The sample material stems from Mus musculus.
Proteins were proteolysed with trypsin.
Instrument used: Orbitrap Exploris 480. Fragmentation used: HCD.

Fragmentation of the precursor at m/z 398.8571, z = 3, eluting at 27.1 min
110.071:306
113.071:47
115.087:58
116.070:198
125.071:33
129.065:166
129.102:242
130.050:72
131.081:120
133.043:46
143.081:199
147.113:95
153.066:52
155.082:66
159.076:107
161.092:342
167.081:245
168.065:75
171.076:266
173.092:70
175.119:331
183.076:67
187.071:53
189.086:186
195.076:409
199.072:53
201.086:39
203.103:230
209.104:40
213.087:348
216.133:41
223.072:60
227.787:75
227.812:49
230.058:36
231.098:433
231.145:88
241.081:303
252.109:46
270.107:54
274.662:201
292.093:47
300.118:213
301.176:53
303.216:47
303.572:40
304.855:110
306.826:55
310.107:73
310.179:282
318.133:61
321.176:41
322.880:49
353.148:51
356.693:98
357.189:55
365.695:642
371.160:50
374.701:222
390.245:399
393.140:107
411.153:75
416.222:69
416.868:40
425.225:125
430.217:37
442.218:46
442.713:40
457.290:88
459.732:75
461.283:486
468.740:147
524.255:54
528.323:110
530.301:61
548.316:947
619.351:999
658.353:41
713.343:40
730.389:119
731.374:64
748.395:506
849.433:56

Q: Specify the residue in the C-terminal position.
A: Arginine, i.e. R.

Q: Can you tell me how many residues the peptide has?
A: It has 11 residues.

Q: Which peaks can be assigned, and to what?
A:
175.119 y1 +R
303.216 y2 +K
390.245 y3 +S
461.283 y4 +A
231.145 y4^2
548.316 y5 +S
274.662 y5^2
619.351 y6 +A
310.179 y6^2
748.395 y7 +E
374.701 y7^2
849.433 y8 +T
425.225 y8^2
468.740 y9^2 +S
530.301 y5-H2O
301.176 y6-H2O^2
730.389 y7-H2O
731.374 y7-NH3
365.695 y7-H2O^2
416.222 y8-H2O^2
459.732 y9-H2O^2
524.255 y10-H2O^2
241.081 b2-H2O
231.098 a2
318.133 a3
131.081 int. AS-CO
159.076 int. AS
161.092 int. ST-CO
171.076 int. ST-H2O
173.092 int. EA-CO
183.076 int. EA-H2O
189.086 int. ST
201.086 int. EA
216.133 int. SK

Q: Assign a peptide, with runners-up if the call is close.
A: EESTEASASKR
Probability: 99%

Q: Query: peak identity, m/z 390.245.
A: m/z 390.245: y3, the last 3 residues (SKR), charge 1+.